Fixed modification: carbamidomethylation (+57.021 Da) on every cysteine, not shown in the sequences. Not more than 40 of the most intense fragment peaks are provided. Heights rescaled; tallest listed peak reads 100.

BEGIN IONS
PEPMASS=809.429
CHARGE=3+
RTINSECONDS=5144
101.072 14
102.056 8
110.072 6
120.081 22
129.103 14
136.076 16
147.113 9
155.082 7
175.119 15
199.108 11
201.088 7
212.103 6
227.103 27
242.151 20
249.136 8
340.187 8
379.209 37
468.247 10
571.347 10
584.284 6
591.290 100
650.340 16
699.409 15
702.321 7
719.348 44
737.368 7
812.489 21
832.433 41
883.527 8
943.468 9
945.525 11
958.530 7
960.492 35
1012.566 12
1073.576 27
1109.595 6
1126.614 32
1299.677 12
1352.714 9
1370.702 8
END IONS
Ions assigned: y1 = 175.119, y3 = 379.209, y5 = 591.290, y6 = 719.348, y7 = 832.433, y8 = 960.492, y9 = 1073.576, y11 = 1299.677, y11^2 = 650.340, b5 = 571.347, b6 = 699.409, b7 = 812.489, b8 = 883.527, b9 = 1012.566, b10 = 1126.614, b12 = 1352.714, y6-NH3 = 702.321, y8-NH3 = 943.468, b10-NH3 = 1109.595, int(PE-CO) = 199.108, int(AE) = 201.088, int(NP) = 212.103, int(PE) = 227.103, int(LQ) = 242.151, int(PEL) = 340.187, int(PELQ) = 468.247, immonium Q = 101.072, immonium E = 102.056, immonium F = 120.081
Peptide: KESLLQIAENPELQLQPDGFR as its M+1 isotope
Match confidence: fairly confident, 90%
Share of listed intensity explained: 86%; Source protein: Kelch domain-containing protein 7A (KLHDC7A, Q5VTJ3); Stretches of unproven order: K1-L5, P11-E12, P17-D18, G19-F20

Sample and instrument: Sample species: Homo sapiens. Conditions of this sample: material: kidney tissue; method: LC-MS/MS, Q Exactive HF. The digesting enzyme was trypsin. The data were collected using HCD fragmentation.